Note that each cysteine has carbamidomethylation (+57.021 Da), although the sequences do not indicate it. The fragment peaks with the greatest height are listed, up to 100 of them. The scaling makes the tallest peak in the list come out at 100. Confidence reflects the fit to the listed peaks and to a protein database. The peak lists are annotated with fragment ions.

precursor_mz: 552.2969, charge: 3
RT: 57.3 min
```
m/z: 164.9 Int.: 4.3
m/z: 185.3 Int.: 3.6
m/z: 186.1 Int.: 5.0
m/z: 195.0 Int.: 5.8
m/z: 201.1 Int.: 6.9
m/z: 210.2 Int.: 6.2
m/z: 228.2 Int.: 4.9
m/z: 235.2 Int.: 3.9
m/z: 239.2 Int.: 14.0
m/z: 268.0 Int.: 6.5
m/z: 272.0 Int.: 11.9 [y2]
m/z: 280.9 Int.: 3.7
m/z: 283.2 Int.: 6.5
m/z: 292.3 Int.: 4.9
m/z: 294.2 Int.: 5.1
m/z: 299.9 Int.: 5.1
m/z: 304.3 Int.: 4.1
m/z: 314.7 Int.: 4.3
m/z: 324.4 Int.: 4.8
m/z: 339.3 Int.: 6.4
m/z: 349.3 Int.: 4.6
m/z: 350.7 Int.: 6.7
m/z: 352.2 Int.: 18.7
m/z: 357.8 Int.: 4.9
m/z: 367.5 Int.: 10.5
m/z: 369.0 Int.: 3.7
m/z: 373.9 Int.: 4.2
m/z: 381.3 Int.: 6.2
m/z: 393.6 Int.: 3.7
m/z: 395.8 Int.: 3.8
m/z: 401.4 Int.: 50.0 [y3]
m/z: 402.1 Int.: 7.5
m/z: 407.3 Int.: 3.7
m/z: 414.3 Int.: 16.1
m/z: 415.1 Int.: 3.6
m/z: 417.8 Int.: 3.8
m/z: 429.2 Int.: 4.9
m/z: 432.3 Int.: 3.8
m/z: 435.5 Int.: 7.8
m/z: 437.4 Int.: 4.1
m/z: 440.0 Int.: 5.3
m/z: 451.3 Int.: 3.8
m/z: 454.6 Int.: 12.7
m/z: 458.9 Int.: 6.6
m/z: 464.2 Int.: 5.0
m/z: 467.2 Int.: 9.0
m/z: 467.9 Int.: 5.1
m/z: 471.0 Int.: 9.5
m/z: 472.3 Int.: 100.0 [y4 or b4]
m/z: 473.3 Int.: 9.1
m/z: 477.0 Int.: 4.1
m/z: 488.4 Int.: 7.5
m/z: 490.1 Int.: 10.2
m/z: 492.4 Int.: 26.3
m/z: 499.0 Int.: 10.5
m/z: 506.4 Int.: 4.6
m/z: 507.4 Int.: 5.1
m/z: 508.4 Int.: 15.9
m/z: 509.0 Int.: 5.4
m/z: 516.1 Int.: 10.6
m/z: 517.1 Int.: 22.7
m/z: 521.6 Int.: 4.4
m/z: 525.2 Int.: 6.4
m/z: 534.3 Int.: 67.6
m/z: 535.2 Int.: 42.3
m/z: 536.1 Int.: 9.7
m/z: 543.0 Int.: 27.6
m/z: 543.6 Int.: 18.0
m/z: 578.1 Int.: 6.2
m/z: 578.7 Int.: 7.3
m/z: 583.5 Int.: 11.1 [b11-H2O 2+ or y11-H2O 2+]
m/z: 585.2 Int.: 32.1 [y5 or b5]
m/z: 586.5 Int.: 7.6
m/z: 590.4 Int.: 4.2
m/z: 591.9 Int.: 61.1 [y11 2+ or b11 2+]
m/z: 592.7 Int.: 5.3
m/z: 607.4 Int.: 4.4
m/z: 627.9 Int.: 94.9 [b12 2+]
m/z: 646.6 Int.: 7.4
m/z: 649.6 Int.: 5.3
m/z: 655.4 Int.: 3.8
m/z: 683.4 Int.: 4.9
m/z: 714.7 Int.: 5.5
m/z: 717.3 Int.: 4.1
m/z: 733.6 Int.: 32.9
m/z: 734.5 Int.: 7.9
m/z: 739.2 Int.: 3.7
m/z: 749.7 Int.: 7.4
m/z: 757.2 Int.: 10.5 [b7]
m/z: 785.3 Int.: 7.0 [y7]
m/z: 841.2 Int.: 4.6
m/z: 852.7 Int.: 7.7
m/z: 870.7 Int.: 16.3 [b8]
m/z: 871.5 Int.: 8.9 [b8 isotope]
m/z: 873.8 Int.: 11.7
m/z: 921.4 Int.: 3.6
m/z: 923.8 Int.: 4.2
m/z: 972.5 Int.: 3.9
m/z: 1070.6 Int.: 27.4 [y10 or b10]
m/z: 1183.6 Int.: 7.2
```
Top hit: TPCLLTAIAELAEPR (confidence 98%)
Modifications: only the fixed ones | Bond coverage: 4 of 14 | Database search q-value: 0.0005 | Protein: Electron transfer flavoprotein small subunit (acrB_3, A0A136WAU2) | Measured neutral mass: 1653.869 Da | Stretches of unproven order: T1-A7, A9-A12, P14-R15

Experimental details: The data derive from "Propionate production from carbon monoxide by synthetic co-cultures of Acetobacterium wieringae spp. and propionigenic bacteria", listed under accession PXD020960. The study's record names Acetobacterium wieringae and Anaerotignum neopropionicum DSM 3847. Cell pellets lysed in SDS buffer with sonication; 60 µg protein run shortly on SDS-PAGE, lane cut into four slices, reduced, alkylated, in-gel trypsin digested, C18 cleanup; nanoLC C18 reversed phase, LTQ-Orbitrap XL positive mode, data-dependent CID MS/MS, label-free quantitation. Conditions of this sample: strain: Acetobacterium wieringae strain JM + Anaerotignum neopropionicum DSM 3847; material: cell pellet; treatment: carbon monoxide with 20 mM acetate; medium: basal medium with 1 mM formate, 0.1 g/L yeast extract, 20 mM acetate, CO/N2/CO2 (50:30:20) headspace; time: day 15; extract: SDS lysate, in-gel trypsin digest; fraction: gel slice 3. Peptides were produced with trypsin as the protease. The peptide ions were fragmented by CID. Fragment tolerance: 0.5 m/z.